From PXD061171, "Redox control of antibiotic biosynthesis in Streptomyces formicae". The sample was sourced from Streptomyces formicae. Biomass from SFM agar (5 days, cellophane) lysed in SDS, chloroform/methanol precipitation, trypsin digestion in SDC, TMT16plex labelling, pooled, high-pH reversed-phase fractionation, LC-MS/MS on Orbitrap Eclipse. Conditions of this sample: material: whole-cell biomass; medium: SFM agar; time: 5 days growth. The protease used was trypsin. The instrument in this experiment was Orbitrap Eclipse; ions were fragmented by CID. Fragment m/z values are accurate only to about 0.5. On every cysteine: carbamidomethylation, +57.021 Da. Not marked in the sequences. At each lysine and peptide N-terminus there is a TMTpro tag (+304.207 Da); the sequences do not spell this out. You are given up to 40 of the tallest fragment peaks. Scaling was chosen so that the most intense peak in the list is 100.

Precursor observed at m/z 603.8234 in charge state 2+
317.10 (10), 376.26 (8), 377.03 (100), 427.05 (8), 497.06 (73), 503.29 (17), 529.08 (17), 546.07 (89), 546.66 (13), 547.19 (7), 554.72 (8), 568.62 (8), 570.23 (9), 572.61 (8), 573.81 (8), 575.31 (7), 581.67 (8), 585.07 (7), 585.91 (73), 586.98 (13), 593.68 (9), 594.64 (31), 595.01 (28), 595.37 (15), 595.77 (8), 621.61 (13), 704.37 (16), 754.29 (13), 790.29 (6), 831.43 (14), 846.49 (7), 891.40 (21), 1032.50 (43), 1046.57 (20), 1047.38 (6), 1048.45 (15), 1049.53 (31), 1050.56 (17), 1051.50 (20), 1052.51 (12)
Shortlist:
* AAGAEAAADR | confident
Mods: only the fixed ones | Calculated monoisotopic mass: 1205.6325 Da | Mass error: -0.2 ppm | Matched intensity: 17% | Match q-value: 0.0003 | Protein: ATP-binding protein (KY5_5832, A0A291QGC5) | Position in protein: 207-216 | Protein's organism: Streptomyces formicae
Ions assigned:
503.29 y5
831.43 y9
376.26 b1
575.31 b4
704.37 b5
846.49 b7
1032.50 b9
594.64 precursor-H2O^2+